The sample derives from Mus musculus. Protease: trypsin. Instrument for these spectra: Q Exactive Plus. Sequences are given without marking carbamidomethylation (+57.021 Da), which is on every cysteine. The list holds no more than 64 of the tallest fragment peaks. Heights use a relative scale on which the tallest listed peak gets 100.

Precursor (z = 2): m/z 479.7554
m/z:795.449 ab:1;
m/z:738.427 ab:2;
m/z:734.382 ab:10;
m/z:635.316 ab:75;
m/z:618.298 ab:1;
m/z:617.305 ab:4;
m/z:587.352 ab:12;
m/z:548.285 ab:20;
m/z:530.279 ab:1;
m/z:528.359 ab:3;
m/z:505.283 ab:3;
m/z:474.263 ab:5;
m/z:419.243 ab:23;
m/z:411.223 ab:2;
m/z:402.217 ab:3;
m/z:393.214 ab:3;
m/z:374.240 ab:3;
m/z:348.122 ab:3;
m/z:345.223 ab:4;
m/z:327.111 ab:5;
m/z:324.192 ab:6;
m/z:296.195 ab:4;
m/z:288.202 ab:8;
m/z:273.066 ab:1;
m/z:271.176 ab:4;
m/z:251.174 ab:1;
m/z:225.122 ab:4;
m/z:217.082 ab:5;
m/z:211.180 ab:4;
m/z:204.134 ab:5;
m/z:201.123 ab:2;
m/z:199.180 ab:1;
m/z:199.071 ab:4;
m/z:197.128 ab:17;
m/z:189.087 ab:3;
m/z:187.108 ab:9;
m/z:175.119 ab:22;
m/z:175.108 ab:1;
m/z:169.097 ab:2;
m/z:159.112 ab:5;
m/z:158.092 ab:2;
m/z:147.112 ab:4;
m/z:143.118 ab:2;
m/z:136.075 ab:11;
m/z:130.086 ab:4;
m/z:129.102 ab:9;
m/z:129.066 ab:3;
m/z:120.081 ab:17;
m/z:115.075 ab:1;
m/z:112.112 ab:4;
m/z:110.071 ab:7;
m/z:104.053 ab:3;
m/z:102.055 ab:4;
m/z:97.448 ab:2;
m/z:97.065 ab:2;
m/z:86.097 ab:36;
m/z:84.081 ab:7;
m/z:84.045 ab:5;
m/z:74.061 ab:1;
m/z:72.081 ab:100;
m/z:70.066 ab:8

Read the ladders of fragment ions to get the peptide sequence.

With m/z 479.7554 and charge 2+, the precursor has a neutral mass of 957.496 Da.

Starting from water plus a proton (19.018), the y series reads from the C-terminus:
y1 175.119: +156.101 = R
y2 288.202: +113.083 = L/I
y3 419.243: +131.041 = M
y4 548.285: +129.042 = E
y5 635.316: +87.031 = S
y6 734.382: +99.066 = V
Remainder from the last y ion to MH+: 224.12 = a gap that this step does not resolve

The b series is read from the N-terminus and starts from a proton (1.007):
b? 225.122: +224.115 = a gap that this step does not resolve
b? 324.192: +99.070 = V
b? 411.223: +87.031 = S

The steps fix (224.115 Da)VSEMLR, where a mass stands for residues that they leave open. L = Leu or Ile.

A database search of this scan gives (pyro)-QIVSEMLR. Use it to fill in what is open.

224.115 Da is (pyro)-QI, whose residues add up to 224.116.
Its calculated mass is 957.495 Da, and the precursor gives 957.496.

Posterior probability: 0.99
Interpreted peaks:
* 72.081 = Imm-V
* 84.045 = a1
* 86.097 = Imm-L/I
* 102.055 = Imm-E
* 104.053 = Imm-M
* 158.092 = y1-17
* 159.112 = VS-28 internal
* 169.097 = VS-18 internal
* 175.119 = y1
* 187.108 = VS internal
* 189.087 = SE-28 internal
* 197.128 = a2
* 199.071 = SE-18 internal
* 217.082 = SE internal
* 225.122 = b2
* 271.176 = y2-17
* 288.202 = y2
* 296.195 = a3
* 324.192 = b3
* 348.122 = SEM internal
* 393.214 = b4-18
* 402.217 = y3-17
* 411.223 = b4
* 419.243 = y3
* 530.279 = y4-18
* 548.285 = y4
* 617.305 = y5-18
* 618.298 = y5-17
* 635.316 = y5
* 734.382 = y6